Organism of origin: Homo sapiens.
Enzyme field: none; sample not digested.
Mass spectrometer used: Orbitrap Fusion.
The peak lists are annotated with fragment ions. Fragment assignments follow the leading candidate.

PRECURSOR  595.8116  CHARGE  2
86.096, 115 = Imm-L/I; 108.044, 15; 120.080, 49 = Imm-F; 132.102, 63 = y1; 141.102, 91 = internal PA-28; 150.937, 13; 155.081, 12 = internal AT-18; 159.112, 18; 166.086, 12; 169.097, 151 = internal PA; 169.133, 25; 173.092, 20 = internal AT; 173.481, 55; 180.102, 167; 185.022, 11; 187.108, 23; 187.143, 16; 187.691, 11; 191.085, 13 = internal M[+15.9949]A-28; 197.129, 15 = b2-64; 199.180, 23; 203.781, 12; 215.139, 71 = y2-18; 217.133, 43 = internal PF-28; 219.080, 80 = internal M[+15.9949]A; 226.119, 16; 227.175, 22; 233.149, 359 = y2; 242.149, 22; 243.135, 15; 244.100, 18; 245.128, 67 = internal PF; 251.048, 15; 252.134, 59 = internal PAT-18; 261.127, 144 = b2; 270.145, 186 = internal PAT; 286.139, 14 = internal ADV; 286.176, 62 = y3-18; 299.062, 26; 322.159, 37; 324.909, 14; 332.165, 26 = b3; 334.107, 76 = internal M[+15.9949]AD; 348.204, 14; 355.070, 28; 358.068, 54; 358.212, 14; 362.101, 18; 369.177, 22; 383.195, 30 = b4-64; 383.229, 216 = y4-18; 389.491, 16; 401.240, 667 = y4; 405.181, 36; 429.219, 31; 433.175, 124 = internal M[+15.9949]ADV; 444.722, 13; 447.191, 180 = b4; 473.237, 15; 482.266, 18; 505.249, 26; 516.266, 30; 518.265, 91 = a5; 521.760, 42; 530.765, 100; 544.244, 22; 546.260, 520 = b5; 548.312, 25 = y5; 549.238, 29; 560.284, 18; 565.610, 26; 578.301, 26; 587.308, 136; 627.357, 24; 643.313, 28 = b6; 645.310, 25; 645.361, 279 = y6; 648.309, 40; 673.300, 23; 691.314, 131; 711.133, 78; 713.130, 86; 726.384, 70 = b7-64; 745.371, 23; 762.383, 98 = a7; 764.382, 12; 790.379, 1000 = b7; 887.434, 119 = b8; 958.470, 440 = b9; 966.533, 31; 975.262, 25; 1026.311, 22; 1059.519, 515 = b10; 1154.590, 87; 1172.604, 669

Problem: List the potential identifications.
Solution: IM[+15.9949]ADVPFPATL
Confidence: firm, 99%

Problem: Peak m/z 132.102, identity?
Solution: The peak at m/z 132.102 belongs to y1, i.e. the last residue (L), charge 1+.

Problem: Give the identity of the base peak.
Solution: m/z 790.379 is labelled b7, which refers to the first 7 residues (IMADVPF), charge 1+.

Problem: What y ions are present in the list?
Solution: y1, y2, y4, y5 and y6.